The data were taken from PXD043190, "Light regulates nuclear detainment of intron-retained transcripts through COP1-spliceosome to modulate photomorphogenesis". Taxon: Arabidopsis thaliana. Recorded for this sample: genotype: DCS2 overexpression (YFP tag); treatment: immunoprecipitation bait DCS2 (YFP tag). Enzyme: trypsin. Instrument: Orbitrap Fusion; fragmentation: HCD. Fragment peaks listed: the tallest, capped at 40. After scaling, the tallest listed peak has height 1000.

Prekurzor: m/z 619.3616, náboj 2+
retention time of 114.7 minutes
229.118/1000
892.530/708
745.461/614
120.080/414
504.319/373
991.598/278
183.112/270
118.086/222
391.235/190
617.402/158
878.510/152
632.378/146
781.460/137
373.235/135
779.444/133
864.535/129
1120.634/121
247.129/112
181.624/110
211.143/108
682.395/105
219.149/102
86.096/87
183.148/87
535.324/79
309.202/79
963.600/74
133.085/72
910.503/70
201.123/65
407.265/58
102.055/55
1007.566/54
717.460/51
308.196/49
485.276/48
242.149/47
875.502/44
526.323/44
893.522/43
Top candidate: LPPPVLQFVEV [very likely]
PTMs: none | Calculated monoisotopic mass: 1236.7118 Da | Cleavages seen: 8 of 10 | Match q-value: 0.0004 | Source protein: ABC transporter F family member 1 (ABCF1, Q9FJH6) | Taxon: Arabidopsis thaliana | Peptide ends: one end was not made by the enzyme | Residues whose order the peaks leave open: L1-P2, P4-V5
Annotated peaks:
m/z 86.096: imm. L/I
m/z 102.055: imm. E
m/z 118.086: y1
m/z 120.080: imm. F
m/z 183.148: a2
m/z 211.143: b2
m/z 229.118: y2-H2O
m/z 242.149: internal-LQ
m/z 247.129: y2
m/z 308.196: b3
m/z 391.235: internal-PPPV
m/z 407.265: internal-PPVL
m/z 504.319: b5
m/z 535.324: internal-PPVLQ
m/z 617.402: b6
m/z 632.378: internal-PPPVLQ
m/z 682.395: internal-PPVLQF
m/z 745.461: b7
m/z 864.535: a8
m/z 875.502: b8-NH3
m/z 892.530: b8
m/z 963.600: a9
m/z 991.598: b9
m/z 1120.634: b10